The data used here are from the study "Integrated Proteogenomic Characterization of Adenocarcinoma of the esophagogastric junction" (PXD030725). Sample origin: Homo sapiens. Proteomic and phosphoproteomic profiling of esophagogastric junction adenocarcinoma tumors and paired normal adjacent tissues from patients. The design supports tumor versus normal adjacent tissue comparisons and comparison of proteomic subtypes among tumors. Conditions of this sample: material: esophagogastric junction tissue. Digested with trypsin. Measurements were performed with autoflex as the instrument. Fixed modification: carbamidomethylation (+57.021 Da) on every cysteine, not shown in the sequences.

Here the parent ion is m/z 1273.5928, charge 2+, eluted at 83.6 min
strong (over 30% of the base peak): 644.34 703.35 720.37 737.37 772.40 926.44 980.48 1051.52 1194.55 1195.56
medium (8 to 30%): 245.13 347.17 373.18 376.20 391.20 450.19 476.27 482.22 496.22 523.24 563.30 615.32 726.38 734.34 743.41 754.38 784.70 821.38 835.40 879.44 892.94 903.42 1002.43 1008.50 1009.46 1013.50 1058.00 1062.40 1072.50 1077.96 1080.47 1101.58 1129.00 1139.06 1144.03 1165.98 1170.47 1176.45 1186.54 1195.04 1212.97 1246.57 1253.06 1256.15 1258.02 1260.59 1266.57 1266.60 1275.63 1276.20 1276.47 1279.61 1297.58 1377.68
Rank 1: SAPFQLQMFDIVCSTSWANTDK, 0.55; or something unlisted, 0.45
Precursor neutral mass: 2545.171 Da
Assigned peaks: 734.34 -> y(6); 821.38 -> y(7) +S; 1009.46 -> y(9) +ST; 1072.50 -> y(18)++; 1194.55 -> y(20)++ +PF; 644.34 -> b(6); 772.40 -> b(7) +Q; 1377.68 -> b(12); 754.38 -> b(7)-H2O; 1260.59 -> b(11)-H2O